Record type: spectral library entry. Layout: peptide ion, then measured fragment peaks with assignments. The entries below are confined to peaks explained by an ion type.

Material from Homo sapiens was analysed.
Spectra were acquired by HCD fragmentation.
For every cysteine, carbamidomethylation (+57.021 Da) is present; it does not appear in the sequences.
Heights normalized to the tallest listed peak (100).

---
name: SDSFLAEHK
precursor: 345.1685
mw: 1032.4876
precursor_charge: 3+
mass: [110.0715,120.0806,129.1019,130.0860,147.1123,175.0707,203.0655,207.1121,235.1074,249.0977,266.1609,267.1079,272.0865,284.1708,290.0972,320.1341,338.1458,395.2032,413.2139,419.1535,451.2305,466.2390,484.2501,597.3360,744.4012]
rel: [16,54,23,6,7,27,32,100,23,14,41,16,18,38,13,5,26,17,12,12,5,6,66,57,5]
annotation: ["Imm-H","Imm-F","y1-H2O","y1-NH3","y1","a2","b2","y3^2","int SF","int EH-H2O","y2-H2O","int EH","b3-H2O","y2","b3","int AEH-H2O","int AEH","y3-H2O","y3","b4-H2O","int LAEH","y4-H2O","y4","y5","y6"]
Conf.: firm